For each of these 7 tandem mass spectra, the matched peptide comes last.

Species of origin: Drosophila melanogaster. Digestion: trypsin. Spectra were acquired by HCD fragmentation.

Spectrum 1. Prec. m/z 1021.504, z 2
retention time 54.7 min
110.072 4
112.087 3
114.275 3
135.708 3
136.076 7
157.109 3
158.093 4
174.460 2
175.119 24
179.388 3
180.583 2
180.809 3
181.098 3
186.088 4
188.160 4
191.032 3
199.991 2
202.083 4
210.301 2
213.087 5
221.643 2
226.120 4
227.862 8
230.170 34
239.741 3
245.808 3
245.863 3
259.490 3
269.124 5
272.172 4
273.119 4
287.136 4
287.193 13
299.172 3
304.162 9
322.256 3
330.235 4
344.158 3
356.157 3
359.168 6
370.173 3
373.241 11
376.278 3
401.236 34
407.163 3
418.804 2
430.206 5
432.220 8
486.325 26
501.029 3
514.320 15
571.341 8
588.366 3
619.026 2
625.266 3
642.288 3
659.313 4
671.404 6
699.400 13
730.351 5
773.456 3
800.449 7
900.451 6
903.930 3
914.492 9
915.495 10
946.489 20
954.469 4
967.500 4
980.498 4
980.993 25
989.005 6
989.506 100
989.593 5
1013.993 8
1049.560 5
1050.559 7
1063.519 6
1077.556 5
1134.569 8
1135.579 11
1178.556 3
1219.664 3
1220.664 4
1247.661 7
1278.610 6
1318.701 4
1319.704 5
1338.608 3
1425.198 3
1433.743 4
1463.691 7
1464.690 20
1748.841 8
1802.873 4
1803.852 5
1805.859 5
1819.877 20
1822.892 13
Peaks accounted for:
mz,ion
112.087,immonium R-NH3
136.076,immonium Y
157.109,y1-H2O
158.093,y1-NH3
175.119,y1
230.170,cleaved tag
273.119,ANS internal
287.136,y2-NH3
287.193,b1
299.172,IGQ internal
304.162,y2
344.158,QTN internal
373.241,a2
401.236,b2
486.325,a3
514.320,b3
571.341,b4
659.313,y6-CH4SO
671.404,a5
699.400,b5
730.351,y7-CH4SO
800.449,b6
900.451,y9-CH4SO
914.492,b7
915.495,b7 isotope
989.005,parent-CH4SO++
989.506,parent-CH4SO++ isotope
1049.560,a8
1050.559,a8 isotope
1063.519,y10-CH4SO
1077.556,b8
1134.569,b9
1135.579,b9 isotope
1219.664,a10
1220.664,a10 isotope
1247.661,b10
1278.610,y12-CH4SO
1318.701,b11
1319.704,b11 isotope
1463.691,y14-CH4SO
1464.690,y14-CH4SO isotope
Best candidate: (tmt)-GNIGQTNYGLANSAM(ox)ER selected as M+1
Estimated probability: 99%
Calculated monoisotopic mass: 2039.9897 Da | Cleavages seen: 13 of 16 | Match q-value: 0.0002 | Protein: Fatty acid synthase (FASN1, B7Z001) | Location: 2056-2072 | Protein's organism: Drosophila melanogaster | Precursor neutral mass: 2040.993 Da (M+1 peak)

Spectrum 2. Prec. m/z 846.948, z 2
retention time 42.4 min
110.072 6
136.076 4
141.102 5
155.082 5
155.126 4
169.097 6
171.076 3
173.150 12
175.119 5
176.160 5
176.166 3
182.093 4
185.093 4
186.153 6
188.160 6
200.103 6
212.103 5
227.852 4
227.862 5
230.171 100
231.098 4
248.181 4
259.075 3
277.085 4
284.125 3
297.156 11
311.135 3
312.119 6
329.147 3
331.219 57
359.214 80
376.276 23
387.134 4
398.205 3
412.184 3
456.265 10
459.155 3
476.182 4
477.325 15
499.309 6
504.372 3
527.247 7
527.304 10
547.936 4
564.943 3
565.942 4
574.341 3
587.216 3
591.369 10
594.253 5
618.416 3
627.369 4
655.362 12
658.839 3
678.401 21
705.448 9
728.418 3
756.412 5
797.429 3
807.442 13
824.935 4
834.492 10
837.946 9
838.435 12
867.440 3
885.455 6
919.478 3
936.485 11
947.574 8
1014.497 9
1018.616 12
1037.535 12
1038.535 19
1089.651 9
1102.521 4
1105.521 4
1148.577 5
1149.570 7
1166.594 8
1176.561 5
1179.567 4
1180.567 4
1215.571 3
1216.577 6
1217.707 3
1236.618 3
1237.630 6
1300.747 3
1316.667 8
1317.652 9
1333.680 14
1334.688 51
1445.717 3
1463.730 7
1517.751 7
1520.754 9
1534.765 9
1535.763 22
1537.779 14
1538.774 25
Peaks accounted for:
mz,ion
230.171,cleaved tag
297.156,PAQ internal
331.219,a1
359.214,b1
376.276,y1
398.205,PAQT internal
456.265,b2
477.325,y2
499.309,a3
527.247,PAQTE internal
527.304,b3
574.341,y3-NH3
591.369,y3
627.369,a4
655.362,b4
678.401,y4
728.418,a5
756.412,b5
807.442,y5
867.440,b6-H2O
885.455,b6
936.485,y6
1014.497,b7
1037.535,y7
1038.535,y7 isotope
1215.571,b9
1216.577,b9 isotope
1316.667,y10-NH3
1333.680,y10
1334.688,y10 isotope
Best candidate: (tmt)-EPAQTEESNTK(tmt) selected as M+1
Estimated probability: 99%
Calculated monoisotopic mass: 1690.8779 Da | Cleavages seen: 10 of 10 | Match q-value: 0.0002 | Protein: SD17909p (Cnx99A, Q86P47) | Location: 658-668 | Protein's organism: Drosophila melanogaster | Precursor neutral mass: 1691.881 Da (M+1 peak)

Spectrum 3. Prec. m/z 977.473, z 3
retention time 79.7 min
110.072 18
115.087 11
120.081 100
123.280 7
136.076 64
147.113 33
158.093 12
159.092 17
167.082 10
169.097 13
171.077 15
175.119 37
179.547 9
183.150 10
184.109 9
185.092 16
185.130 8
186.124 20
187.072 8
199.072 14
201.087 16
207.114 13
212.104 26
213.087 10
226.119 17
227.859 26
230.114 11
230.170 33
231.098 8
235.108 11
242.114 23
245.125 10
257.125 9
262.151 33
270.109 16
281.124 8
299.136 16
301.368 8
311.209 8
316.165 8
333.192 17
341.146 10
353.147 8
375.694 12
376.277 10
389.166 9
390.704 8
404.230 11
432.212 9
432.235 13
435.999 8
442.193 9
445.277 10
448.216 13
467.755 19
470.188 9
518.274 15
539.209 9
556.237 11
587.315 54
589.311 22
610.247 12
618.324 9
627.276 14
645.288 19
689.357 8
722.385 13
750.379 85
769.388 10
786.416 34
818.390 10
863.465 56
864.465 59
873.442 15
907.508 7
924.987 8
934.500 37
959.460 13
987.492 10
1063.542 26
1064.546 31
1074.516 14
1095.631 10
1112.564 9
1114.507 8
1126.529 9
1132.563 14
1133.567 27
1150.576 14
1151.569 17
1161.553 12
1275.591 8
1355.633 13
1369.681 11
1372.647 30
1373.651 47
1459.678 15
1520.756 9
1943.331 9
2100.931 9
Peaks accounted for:
mz,ion
120.081,immonium F
136.076,immonium Y
158.093,y1-NH3
159.092,immonium W
167.082,SP-H2O internal
169.097,PA internal
175.119,y1
184.109,PN-CO internal
185.092,SP internal
185.130,LA internal
187.072,GE internal
201.087,AE internal
207.114,SF-CO internal
212.104,PN internal
226.119,PAG internal
230.170,cleaved tag
235.108,SF internal
245.125,y2-NH3
262.151,y2
281.124,SPN-H2O internal
299.136,SPN internal
445.277,a2
448.216,y4
587.315,b3
618.324,y6
689.357,y7
722.385,a4
750.379,b4
769.388,y8-NH3
786.416,y8
863.465,b5
864.465,b5 isotope
873.442,y9
934.500,b6
987.492,y10
1063.542,b7
1064.546,b7 isotope
1074.516,y11
1132.563,b8-H2O
1133.567,b8-H2O isotope
1150.576,b8
1161.553,y12
1275.591,y13
1355.633,y14-NH3
1372.647,y14
1373.651,y14 isotope
1459.678,y15
Best candidate: (tmt)-GWNYLAESFATSPNSSNSPAGLGESR selected as M+2
Estimated probability: 99%
Calculated monoisotopic mass: 2927.3889 Da | Cleavages seen: 19 of 25 | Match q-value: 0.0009 | Protein: Methionine--tRNA ligase, mitochondrial (MetRS-m, Q9VFL5) | Location: 511-536 | Protein's organism: Drosophila melanogaster | Precursor neutral mass: 2929.397 Da (M+2 peak)

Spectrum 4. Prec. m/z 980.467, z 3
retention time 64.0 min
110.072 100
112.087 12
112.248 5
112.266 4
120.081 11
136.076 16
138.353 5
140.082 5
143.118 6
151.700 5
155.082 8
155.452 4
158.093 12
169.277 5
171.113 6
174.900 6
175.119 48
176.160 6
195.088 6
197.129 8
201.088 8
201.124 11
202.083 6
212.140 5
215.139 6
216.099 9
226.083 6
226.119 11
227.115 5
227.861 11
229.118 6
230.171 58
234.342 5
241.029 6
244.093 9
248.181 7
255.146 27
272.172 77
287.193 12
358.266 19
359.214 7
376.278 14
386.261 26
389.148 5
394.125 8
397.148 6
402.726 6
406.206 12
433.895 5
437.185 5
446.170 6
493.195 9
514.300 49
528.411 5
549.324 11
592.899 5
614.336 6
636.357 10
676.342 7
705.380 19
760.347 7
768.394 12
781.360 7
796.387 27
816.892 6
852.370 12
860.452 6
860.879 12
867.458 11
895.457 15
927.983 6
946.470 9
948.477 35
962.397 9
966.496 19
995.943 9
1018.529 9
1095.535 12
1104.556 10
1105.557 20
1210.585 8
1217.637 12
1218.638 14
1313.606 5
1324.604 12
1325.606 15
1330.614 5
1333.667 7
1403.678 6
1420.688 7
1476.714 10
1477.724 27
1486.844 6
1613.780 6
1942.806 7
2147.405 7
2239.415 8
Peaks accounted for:
mz,ion
110.072,immonium H
112.087,immonium R-NH3
136.076,immonium Y
143.118,VA-CO internal
158.093,y1-NH3
171.113,VA internal
175.119,y1
195.088,HG internal
201.088,AE internal
201.124,LS internal
216.099,EN-CO internal
226.083,EN-H2O internal
229.118,DL internal
230.171,cleaved tag
244.093,EN internal
255.146,y2-NH3
272.172,y2
287.193,b1
358.266,a2
386.261,b2
397.148,DHGS internal
514.300,y4
549.324,b3
636.357,b4
768.394,a5
796.387,b5
852.370,b14-NH3++
860.879,b14++
867.458,a6
895.457,b6
948.477,b7-H2O
966.496,b7
995.943,b17-NH3++
1095.535,b8
1104.556,y10
1105.557,y10 isotope
1217.637,y11
1218.638,y11 isotope
1324.604,b10
1325.606,b10 isotope
1476.714,y14
1477.724,y14 isotope
1613.780,y15
Best candidate: (tmt)-GVYSC(cam)VAENDHGSDLSSTSIDIEPR selected as M+2
Estimated probability: 99%
Calculated monoisotopic mass: 2936.3661 Da | Cleavages seen: 15 of 24 | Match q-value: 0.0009 | Protein: Terribly reduced optic lobes, isoform BD (trol, A0ACD4DAU3) | Location: 3049-3073 | Protein's organism: Drosophila melanogaster | Precursor neutral mass: 2938.379 Da (M+2 peak)

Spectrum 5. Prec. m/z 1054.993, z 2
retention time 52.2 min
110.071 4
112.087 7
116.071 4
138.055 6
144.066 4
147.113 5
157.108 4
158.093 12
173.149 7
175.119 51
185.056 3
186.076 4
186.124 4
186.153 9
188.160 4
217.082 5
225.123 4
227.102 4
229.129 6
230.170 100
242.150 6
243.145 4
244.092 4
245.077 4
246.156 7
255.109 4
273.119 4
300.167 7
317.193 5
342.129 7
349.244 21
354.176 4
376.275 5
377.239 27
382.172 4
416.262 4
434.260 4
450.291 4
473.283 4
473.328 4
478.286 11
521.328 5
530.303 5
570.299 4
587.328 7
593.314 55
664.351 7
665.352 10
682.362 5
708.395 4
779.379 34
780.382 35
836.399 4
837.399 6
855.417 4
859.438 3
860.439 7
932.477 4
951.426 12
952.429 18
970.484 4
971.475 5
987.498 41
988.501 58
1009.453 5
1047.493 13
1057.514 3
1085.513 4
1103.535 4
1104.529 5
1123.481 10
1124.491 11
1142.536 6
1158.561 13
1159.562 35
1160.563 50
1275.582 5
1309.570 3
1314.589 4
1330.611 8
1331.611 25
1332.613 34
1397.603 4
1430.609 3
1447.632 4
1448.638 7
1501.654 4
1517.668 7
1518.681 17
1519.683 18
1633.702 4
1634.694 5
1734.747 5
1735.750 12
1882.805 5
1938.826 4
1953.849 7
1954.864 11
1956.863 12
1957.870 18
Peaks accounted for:
mz,ion
112.087,immonium R-NH3
157.108,y1-H2O
158.093,y1-NH3
175.119,y1
229.129,y2-NH3
230.170,cleaved tag
242.150,VAA internal
244.092,ADG internal
246.156,y2
255.109,GSQ-H2O internal
273.119,GSQ internal
300.167,y3-NH3
317.193,y3
349.244,a1
377.239,b1
416.262,y4
450.291,a2
473.283,y5
478.286,b2
530.303,y6
570.299,y7-NH3
587.328,y7
593.314,b3
664.351,b4
779.379,b5
780.382,b5 isotope
836.399,b6
859.438,y10
951.426,b7
987.498,y12
1158.561,y14
1330.611,y16
Best candidate: (tmt)-FTDADGN(deam)GNGAGSQGGGVAAR
Estimated probability: 90%
Calculated monoisotopic mass: 2107.9722 Da | Cleavages seen: 16 of 20 | Protein: FI21236p1 (rump, Q9VHC7) | Location: 28-48 | Protein's organism: Drosophila melanogaster | Precursor neutral mass: 2107.971 Da

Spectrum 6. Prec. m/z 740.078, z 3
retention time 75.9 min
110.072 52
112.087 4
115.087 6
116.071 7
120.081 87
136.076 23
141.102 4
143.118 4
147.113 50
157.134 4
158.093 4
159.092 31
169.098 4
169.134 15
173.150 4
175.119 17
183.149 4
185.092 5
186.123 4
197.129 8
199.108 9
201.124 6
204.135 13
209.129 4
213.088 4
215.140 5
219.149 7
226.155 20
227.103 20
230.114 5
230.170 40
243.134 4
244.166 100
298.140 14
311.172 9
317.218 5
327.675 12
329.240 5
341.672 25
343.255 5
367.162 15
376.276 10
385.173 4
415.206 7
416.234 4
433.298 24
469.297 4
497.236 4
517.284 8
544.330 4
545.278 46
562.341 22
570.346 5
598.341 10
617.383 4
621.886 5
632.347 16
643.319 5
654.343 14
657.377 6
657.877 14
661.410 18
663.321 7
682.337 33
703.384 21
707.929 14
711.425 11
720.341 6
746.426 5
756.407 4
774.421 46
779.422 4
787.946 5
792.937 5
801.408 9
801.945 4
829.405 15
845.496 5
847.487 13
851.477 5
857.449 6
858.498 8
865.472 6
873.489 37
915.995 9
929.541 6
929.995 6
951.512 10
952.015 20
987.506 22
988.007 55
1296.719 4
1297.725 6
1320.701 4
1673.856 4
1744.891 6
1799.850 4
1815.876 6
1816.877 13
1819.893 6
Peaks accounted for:
mz,ion
159.092,immonium W
230.170,cleaved tag
329.240,b1
376.276,y1
433.298,y2
544.330,y3-H2O
562.341,y3
632.347,b4
661.410,y4
703.384,b5
746.426,a6
756.407,b6-H2O
774.421,b6
845.496,a7
847.487,y5
873.489,b7
Best candidate: (tmt)-VTSDAAVPEASLWVEGK(tmt) selected as M+1
Estimated probability: 99%
Calculated monoisotopic mass: 2216.2094 Da | Cleavages seen: 10 of 16 | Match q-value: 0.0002 | Precursor neutral mass: 2217.212 Da (M+1 peak)

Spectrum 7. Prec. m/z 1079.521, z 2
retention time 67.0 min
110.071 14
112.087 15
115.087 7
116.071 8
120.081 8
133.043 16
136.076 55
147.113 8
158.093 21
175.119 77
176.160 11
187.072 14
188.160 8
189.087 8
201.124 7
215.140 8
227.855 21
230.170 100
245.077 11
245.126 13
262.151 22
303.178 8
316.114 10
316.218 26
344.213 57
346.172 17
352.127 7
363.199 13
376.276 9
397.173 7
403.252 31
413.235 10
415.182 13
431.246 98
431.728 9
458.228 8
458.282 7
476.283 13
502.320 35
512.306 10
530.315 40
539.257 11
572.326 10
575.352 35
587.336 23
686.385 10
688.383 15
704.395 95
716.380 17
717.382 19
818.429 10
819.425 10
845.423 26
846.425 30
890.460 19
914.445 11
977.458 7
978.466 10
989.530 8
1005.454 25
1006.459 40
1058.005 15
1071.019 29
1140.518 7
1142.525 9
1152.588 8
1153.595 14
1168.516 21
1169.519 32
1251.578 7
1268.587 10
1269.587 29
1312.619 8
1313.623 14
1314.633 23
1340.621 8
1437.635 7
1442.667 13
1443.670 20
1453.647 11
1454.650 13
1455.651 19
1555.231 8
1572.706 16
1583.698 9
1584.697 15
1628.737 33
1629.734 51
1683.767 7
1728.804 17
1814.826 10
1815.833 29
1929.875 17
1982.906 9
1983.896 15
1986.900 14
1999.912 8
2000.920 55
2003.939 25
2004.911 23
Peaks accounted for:
mz,ion
112.087,immonium R-NH3
133.043,immonium C(cam)
136.076,immonium Y
158.093,y1-NH3
175.119,y1
187.072,GE internal
189.087,TS internal
215.140,IT internal
230.170,cleaved tag
245.077,DE internal
245.126,y2-NH3
262.151,y2
316.114,GEE internal
316.218,a1
344.213,b1
346.172,y3-NH3
363.199,y3
403.252,a2
413.235,b2-H2O
415.182,VGEE internal
431.246,b2
476.283,y4
502.320,a3
512.306,b3-H2O
530.315,b3
575.352,y5
587.336,b4
686.385,y6-H2O
688.383,a5
704.395,y6
716.380,b5
717.382,b5 isotope
819.425,y7
845.423,b6
846.425,b6 isotope
890.460,y8
977.458,a7
978.466,a7 isotope
989.530,y9
1005.454,b7
1006.459,b7 isotope
1140.518,a8
1152.588,y10
1153.595,y10 isotope
1168.516,b8
1169.519,b8 isotope
1312.619,y11
1313.623,y11 isotope
1314.633,y11 2nd isotope
1453.647,b11
1454.650,b11 isotope
1455.651,b11 2nd isotope
Best candidate: (tmt)-NSVGEEC(cam)YVADEVITSR selected as M+1
Estimated probability: 99%
Calculated monoisotopic mass: 2156.0259 Da | Cleavages seen: 16 of 16 | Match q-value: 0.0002 | Protein: Dipeptidase B, isoform A (Dip-B, Q9VFQ9) | Location: 312-328 | Protein's organism: Drosophila melanogaster | Precursor neutral mass: 2157.027 Da (M+1 peak)